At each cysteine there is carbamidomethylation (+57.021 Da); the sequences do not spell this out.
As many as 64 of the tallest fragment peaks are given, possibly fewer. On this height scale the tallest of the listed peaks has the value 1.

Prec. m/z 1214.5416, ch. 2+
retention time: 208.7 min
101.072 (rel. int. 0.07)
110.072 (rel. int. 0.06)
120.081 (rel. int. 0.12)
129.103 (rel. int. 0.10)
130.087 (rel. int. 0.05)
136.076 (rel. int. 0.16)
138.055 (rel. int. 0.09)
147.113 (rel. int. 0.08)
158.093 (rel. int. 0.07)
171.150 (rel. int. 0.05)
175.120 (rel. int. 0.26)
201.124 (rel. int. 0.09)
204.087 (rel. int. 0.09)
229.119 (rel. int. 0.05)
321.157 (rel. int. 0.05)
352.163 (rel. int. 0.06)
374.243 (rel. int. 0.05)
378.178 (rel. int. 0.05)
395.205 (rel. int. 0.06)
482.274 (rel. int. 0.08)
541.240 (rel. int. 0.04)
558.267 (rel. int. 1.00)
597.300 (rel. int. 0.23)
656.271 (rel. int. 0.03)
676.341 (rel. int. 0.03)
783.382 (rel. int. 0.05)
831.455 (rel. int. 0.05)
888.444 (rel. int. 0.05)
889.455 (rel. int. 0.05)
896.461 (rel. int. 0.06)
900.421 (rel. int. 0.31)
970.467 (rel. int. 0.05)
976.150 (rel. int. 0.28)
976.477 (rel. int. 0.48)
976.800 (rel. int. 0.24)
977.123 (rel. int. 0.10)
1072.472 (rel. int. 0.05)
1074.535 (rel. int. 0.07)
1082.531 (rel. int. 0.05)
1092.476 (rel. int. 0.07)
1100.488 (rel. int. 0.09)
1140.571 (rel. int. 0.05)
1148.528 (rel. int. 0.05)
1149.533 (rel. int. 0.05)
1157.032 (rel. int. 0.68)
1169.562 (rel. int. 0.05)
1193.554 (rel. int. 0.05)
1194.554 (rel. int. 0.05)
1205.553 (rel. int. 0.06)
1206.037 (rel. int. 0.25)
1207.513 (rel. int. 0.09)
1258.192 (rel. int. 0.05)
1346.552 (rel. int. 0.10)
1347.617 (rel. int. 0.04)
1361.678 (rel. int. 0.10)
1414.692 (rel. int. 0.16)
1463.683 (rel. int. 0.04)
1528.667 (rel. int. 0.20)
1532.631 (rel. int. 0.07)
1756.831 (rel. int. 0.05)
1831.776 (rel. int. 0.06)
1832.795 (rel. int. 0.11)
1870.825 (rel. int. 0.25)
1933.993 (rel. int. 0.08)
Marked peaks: 175.120: y1, 395.205: y3, 558.267: y4, 900.421: y7, 1072.472: y9, 1346.552: y12, 1532.631: y13, 1831.776: y15, 1100.488: y18++, 1157.032: y19++, 229.119: b2, 482.274: b4, 597.300: b5, 783.382: b6, 896.461: b7, 1528.667: b13, 1870.825: b16, 158.093: y1-NH3, 321.157: y2-NH3, 378.178: y3-NH3, 541.240: y4-NH3, 656.271: y5-NH3, 1148.528: y19-NH3++, 201.124: a2, 1206.037: prec-NH3++, 136.076: Imm-Y, 1832.795: y15 isotope
Call: DLPRDWLWGGCGDNIDYGYR
How sure: 85%
Competing matches: DLPRDWLWGGCGDNVEYGYR (confidence 10%)
Chemical formula: C108H150N30O33S | Theoretical neutral mass: 2427.0702 Da | Error: -0.7 ppm | Matched intensity: 58% | Backbone bonds with an ion: 12 of 19 | Source protein: Protein Wnt-5a (WNT5A, P41221) | Location: 172-191 | Organism: Homo sapiens

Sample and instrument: The sample was sourced from Homo sapiens. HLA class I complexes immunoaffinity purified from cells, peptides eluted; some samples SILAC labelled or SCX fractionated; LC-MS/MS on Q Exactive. Experimental condition: material: cells; extract: HLA class I bound peptides (immunoprecipitation); fraction: SCX fraction 2. MS2 fragmentation method: HCD.